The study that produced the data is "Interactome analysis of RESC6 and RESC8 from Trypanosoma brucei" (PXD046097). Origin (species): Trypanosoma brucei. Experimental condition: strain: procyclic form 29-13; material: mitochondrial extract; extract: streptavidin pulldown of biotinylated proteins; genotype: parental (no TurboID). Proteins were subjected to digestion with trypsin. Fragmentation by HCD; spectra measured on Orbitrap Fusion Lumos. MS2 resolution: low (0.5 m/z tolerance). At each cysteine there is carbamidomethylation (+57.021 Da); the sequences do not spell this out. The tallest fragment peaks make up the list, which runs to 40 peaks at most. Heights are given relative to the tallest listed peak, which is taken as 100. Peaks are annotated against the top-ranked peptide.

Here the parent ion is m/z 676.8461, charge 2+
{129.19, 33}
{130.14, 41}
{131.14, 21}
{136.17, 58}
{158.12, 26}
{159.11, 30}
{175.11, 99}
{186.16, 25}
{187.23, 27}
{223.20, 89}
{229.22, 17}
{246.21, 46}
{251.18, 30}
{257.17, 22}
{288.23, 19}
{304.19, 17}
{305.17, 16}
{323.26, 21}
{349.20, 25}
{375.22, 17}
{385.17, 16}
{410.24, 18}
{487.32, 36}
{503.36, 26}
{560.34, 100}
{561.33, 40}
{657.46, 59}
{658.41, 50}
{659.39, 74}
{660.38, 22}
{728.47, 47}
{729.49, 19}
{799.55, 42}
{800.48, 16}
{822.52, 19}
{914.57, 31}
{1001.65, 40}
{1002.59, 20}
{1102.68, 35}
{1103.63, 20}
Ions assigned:
y1 175.11
a2 223.20
y6 657.46
imm Y 136.17
y7 728.47
y8 799.55
y10 1001.65
y4 487.32
y11 1102.68
y9 914.57
b2 251.18
y1-NH3 158.12
y10 isotope 1002.59
y11 isotope 1103.63
y7 isotope 729.49
y2 288.23
y8 isotope 800.48
Top candidate: SYTSDAAGIAQLR
Estimated confidence: 0.99
Modifications: none
Chemical formula: C57H93N17O21
Calculated mass: 1351.6732 Da
Precursor mass error: +3.3 ppm
Explained intensity: 49%
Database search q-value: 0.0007
From protein: Cilia- and flagella-associated protein 61 N-terminal domain-containing protein (Tb07.27M11.570, Q57WR9)
Protein positions: 21-33
Protein's organism: Trypanosoma brucei
Neutral mass: 1351.678 Da